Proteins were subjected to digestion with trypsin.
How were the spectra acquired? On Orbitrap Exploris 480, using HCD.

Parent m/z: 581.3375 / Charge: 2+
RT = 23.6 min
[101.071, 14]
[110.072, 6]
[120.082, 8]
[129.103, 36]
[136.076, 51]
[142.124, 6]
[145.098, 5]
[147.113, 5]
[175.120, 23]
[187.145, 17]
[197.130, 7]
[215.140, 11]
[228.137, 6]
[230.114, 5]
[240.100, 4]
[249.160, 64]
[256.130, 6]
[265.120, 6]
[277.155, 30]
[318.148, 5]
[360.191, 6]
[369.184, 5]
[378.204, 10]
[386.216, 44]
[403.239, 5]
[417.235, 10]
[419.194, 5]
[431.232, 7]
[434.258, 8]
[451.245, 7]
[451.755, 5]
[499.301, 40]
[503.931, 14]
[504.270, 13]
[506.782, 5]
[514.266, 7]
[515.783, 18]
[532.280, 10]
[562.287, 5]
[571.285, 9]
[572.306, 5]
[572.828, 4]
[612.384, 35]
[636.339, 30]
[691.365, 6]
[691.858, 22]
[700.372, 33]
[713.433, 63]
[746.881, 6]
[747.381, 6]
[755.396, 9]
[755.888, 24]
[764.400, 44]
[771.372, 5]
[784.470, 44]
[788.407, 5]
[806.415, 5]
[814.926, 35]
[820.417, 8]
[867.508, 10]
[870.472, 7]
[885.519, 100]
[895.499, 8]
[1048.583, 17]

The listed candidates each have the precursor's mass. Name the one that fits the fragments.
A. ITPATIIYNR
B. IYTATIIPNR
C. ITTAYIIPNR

It is B, IYTATIIPNR. Series b and y, matched ions: 3 for A, 10 for B and 6 for C.

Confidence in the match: very high, 99%
Ion assignments: y1 +R at 175.120 | y3 +PN at 386.216 | y4 +I at 499.301 | y5 +I at 612.384 | y6 +T at 713.433 | y7 +A at 784.470 | y8 +T at 885.519 | y9 +Y at 1048.583 | b2 +IY at 277.155 | b3 +T at 378.204 | y8-H2O at 867.508 | y8-H2O 2+ at 434.258 | b3-H2O at 360.191 | b4-H2O at 431.232 | b5-H2O at 532.280 | a2 at 249.160 | precursor-NH3 2+ at 572.828 | int TI-CO at 187.145 | int TI-H2O at 197.130 | int TI at 215.140 | int YT at 265.120 | immonium Y at 136.076